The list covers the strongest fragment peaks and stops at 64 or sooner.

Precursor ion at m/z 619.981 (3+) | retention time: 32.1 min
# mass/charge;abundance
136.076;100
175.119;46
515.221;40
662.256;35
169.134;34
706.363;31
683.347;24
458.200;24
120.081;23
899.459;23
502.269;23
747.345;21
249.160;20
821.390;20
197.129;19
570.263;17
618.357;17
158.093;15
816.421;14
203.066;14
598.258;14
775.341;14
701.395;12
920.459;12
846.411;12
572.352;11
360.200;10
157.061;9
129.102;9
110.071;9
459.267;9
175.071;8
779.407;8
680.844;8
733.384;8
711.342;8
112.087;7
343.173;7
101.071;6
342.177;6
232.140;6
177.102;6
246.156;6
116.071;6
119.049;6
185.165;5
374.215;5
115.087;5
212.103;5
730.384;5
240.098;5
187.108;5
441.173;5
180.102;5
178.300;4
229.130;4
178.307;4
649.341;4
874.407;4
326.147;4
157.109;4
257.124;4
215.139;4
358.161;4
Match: SDVPVIEDNRDGTVSVR
Confidence: 90%
Modified residues: none; Molecular formula: C76H128N24O30; Calculated monoisotopic mass: 1856.9228 Da; Matched intensity: 18%; Precursor neutral mass: 1856.921 Da; Stretches of unproven order: S1-D2, V3-P4, I6-D8, N9-R10, G12-V16
Interpreted peaks: 175.119 [y1+] | 618.357 [y6+] | 733.384 [y7+] | 502.269 [y9++] | 680.844 [y12++] | 730.384 [y13++] | 203.066 [b2+] | 157.109 [y1-H2O+] | 158.093 [y1-NH3+] | 175.071 [a2+] | 112.087 [R-NH3 immonium]
Probably mixed in: RGEDGM(ox)LYVDGFQQAR, 3+, precursor 619.96. Ions: 246.156 [y2+] | 343.173 [b3+] | 374.215 [y3+] | 458.200 [b4+] | 515.221 [b5+] | 649.341 [y5+] | 662.256 [b6+] | 706.363 [y6+] | 775.341 [b7+] | 821.390 [y7+] | 920.459 [y8+]

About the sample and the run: In terms of species, the sample is from Scylla paramamosain. Enzyme: trypsin. The fragmentation method was HCD, and the measurements were made on Orbitrap Fusion Lumos.